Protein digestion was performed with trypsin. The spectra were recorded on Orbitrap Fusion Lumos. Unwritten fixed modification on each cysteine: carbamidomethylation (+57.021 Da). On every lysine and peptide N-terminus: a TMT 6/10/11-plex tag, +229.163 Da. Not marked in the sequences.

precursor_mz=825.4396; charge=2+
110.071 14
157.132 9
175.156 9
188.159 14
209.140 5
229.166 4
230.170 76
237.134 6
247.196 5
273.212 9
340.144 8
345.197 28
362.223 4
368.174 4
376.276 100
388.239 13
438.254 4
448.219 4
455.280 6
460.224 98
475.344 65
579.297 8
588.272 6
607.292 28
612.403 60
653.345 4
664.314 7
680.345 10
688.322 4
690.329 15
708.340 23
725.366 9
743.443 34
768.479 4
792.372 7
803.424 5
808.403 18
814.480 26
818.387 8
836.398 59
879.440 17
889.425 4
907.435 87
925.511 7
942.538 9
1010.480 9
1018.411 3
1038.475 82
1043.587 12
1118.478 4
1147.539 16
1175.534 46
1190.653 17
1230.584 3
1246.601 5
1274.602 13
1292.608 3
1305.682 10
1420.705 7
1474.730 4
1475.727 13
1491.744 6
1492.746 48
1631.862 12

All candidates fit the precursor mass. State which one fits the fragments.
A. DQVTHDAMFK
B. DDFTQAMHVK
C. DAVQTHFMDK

B

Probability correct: 99%
Marked peaks: {"376.28": "y1+", "475.34": "y2+", "612.40": "y3+", "743.44": "y4+", "814.48": "y5+", "942.54": "y6+", "1043.59": "y7+", "1190.65": "y8+", "1305.68": "y9+", "653.35": "y9++", "345.20": "b1+", "460.22": "b2+", "607.29": "b3+", "708.34": "b4+", "836.40": "b5+", "907.44": "b6+", "1038.48": "b7+", "1175.53": "b8+", "588.27": "b8++", "1274.60": "b9+", "925.51": "y6-NH3+", "690.33": "b4-H2O+", "818.39": "b5-H2O+", "889.43": "b6-H2O+", "579.30": "a3+", "680.35": "a4+", "808.40": "a5+", "879.44": "a6+", "1010.48": "a7+", "1147.54": "a8+", "1246.60": "a9+", "209.14": "int. HV-CO", "237.13": "int. HV", "340.14": "int. AMH", "368.17": "int. MHV", "448.22": "int. FTQA", "110.07": "immonium H", "230.17": "whole tag"}